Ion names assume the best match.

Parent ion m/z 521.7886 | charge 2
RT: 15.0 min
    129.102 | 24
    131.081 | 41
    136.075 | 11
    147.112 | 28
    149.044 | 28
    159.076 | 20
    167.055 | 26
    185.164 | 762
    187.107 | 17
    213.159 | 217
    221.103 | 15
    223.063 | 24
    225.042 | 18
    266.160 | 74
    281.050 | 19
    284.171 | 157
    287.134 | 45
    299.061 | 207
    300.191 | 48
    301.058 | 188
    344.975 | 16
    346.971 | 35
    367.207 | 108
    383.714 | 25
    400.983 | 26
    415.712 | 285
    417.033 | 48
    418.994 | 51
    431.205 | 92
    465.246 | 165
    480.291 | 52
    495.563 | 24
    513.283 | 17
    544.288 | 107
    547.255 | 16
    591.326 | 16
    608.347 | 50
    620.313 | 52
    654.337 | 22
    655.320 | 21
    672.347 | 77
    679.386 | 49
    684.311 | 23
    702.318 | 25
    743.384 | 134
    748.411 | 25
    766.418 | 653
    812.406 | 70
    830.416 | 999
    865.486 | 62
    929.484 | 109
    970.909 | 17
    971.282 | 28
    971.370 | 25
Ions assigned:
  147.112 y_1
  284.171 y_2
  431.205 y_3
  544.288 y_4
  672.347 y_5
  743.384 y_6
  830.416 y_7
  415.712 y_7++
  929.484 y_8
  465.246 y_8++
  213.159 b_2
  300.191 b_3
  129.102 y_1-H2O
  266.160 y_2-H2O
  367.207 y_3-CH4SO
  480.291 y_4-CH4SO
  608.347 y_5-CH4SO
  655.320 y_5-NH3
  679.386 y_6-CH4SO
  766.418 y_7-CH4SO
  812.406 y_7-H2O
  383.714 y_7-CH4SO++
  865.486 y_8-CH4SO
  185.164 a_2
  131.081 int(SA-CO)
  159.076 int(SA)
  187.107 int(VS)
  287.134 int(SAQ)
Peptide candidates:
1. IVSAQIM(ox)HK [99%]
Chemical formula: C45H79N13O13S; Calculated monoisotopic mass: 1041.5641 Da; Error: -1.4 ppm; Protein: Acetyl-CoA synthetase (SS50377_17557, K7R1J6); Position in protein: 538-546; Species: Spironucleus salmonicida; Precursor neutral mass: 1041.563 Da; Order not fixed by the main ion series: none

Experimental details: organism=Spironucleus salmonicida. Native anti-HA co-immunoprecipitation from wild-type and HA-CHC transgenic S. salmonicida trophozoites without cross-linking; SDS-PAGE, Instant blue staining, in-gel trypsin digestion; label-free LC-MS/MS on Orbitrap Fusion Lumos; Scaffold spectral-count filtering. Experimental condition: extract: native anti-HA co-immunoprecipitation eluate. The proteins had been digested by trypsin. Spectra were acquired on Orbitrap Fusion Lumos.